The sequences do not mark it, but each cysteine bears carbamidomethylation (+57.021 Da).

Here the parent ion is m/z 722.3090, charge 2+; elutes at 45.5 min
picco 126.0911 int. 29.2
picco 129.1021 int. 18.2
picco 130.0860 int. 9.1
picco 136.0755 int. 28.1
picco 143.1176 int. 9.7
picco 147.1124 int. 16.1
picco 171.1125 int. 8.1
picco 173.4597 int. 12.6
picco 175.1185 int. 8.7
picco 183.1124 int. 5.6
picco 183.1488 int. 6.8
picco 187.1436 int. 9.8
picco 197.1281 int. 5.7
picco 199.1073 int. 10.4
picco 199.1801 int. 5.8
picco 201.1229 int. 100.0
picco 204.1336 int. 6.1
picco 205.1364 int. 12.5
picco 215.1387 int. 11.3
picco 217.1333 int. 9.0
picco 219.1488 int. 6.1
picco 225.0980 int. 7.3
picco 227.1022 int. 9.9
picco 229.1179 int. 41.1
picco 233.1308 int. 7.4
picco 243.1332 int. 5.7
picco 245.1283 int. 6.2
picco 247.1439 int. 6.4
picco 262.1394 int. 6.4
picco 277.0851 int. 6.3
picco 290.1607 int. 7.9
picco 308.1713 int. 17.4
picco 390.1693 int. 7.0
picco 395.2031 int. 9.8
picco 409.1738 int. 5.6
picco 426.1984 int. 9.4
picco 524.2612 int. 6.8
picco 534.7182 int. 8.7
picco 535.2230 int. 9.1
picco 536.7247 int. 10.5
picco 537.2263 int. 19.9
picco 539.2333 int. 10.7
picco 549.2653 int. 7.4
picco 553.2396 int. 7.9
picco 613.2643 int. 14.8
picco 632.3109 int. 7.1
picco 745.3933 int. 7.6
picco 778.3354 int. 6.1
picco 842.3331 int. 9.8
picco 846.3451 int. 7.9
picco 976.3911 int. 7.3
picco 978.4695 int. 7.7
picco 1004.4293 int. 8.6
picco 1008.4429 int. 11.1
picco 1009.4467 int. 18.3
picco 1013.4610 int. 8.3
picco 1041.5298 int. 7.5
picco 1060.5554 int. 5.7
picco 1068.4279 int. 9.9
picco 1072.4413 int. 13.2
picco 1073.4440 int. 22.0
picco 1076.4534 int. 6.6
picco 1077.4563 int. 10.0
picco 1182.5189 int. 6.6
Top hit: DIFPENDGFM[Oxidation]DK
Posterior probability: 99%
Calculated monoisotopic mass: 1442.6024 Da
Precursor error: +0.7 ppm
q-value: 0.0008
Assigned peaks: y1 +K at 147.1124; y2 +D at 262.1394; y3 +M[Oxidation] at 409.1738; y5 +GF at 613.2643; y7 +ND at 842.3331; y9 +PE at 1068.4279; y9^2 at 534.7182; b2 +DI at 229.1179; y1-18 at 129.1021; y1-17 at 130.0860; y5-64 at 549.2653; y7-64 at 778.3354; y9-64 at 1004.4293; a2 at 201.1229; y9^2+i at 535.2230

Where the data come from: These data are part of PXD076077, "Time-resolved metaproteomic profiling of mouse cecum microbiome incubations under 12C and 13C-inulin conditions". Digestion was done with trypsin. Setup: Orbitrap Fusion, HCD.